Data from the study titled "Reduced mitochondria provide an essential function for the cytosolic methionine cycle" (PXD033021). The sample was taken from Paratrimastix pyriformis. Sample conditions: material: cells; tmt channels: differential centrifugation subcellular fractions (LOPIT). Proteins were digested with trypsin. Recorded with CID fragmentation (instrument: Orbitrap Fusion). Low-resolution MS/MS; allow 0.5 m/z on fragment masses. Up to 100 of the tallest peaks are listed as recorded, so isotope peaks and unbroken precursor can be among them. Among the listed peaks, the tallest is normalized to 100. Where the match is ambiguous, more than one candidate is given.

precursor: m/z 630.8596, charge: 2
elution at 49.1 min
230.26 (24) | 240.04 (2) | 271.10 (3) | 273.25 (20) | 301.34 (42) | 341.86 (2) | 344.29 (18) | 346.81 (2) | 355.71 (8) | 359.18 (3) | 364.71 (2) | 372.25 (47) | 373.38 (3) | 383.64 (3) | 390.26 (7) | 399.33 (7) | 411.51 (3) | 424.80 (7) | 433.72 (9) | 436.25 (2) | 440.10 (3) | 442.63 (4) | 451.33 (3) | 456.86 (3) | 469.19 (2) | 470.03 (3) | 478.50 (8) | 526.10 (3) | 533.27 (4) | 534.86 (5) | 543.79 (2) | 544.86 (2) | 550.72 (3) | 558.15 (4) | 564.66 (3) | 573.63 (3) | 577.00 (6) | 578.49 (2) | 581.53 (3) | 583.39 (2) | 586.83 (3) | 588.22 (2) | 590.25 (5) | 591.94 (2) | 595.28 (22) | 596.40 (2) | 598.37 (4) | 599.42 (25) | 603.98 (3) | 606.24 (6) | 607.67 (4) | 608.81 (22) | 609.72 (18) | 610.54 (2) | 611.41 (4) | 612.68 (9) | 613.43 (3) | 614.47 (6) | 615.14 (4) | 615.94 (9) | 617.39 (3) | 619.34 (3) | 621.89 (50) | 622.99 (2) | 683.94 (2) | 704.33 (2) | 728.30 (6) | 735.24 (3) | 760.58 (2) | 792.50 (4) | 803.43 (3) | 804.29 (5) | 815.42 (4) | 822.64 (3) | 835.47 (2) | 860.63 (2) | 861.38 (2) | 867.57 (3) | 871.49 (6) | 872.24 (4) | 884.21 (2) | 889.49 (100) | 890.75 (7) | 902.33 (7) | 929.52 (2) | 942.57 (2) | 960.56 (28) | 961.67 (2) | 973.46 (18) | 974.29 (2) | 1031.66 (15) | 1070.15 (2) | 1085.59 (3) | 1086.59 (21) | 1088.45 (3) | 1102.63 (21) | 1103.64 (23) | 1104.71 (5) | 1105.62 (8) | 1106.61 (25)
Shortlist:
1) (tmt)-AAPGTTSSALR	0.99
Theoretical neutral mass: 1259.7037 Da; Mass error: +0.8 ppm; Explained intensity: 44%; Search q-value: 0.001
Matched peaks: 273.25 = a1, 301.34 = b1, 344.29 = a2, 372.25 = b2, 373.38 = b2 isotope, 451.33 = b3-H2O, 533.27 = y5, 621.89 = precursor-H2O++, 792.50 = y8, 815.42 = b7, 871.49 = y9-H2O, 889.49 = y9, 942.57 = y10-H2O, 960.56 = y10, 961.67 = y10 isotope, 973.46 = b9, 974.29 = b9 isotope, 1086.59 = b10